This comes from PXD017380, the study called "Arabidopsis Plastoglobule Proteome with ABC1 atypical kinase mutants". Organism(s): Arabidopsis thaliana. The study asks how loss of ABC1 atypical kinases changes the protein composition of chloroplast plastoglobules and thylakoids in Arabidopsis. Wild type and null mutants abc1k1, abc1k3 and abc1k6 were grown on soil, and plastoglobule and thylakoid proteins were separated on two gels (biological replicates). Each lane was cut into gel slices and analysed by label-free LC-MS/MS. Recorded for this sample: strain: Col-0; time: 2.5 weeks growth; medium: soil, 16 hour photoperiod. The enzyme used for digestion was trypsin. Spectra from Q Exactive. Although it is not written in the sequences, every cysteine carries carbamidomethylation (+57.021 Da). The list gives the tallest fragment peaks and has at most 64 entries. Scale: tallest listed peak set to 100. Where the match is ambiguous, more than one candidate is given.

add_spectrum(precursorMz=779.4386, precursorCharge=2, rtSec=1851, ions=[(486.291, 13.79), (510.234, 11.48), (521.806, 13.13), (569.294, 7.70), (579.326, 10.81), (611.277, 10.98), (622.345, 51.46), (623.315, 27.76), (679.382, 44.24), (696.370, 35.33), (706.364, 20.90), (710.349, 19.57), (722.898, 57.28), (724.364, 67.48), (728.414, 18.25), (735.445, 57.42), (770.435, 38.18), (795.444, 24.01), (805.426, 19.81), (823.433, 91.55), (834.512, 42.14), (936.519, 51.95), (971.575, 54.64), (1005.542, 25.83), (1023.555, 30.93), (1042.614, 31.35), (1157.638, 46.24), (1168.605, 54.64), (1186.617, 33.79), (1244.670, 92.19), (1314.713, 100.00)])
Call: LSLSDAHVLSYKPK
Probability correct: 0.99
Modifications: none; Molecular formula: C71H116N18O21; Calculated mass: 1556.8562 Da; Mass error: +4.1 ppm; Explained intensity: 88%; Backbone bonds with an ion: 12 of 13; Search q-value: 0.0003
Peak labels: y8++ = 486.29, y9++ = 521.81, b6-H2O+ = 569.29, y10++ = 579.33, y12++ = 679.38, a7+ = 696.37, b7-H2O+ = 706.36, y13++ = 722.90, b7+ = 724.36, y6+ = 735.45, p-H2O++ = 770.44, a8+ = 795.44, b8-H2O+ = 805.43, b8+ = 823.43, y7+ = 834.51, b9+ = 936.52, y8+ = 971.58, b10-H2O+ = 1005.54, b10+ = 1023.56, y9+ = 1042.61, y10+ = 1157.64, b11-H2O+ = 1168.61, b11+ = 1186.62, y11+ = 1244.67, b12+ = 1314.71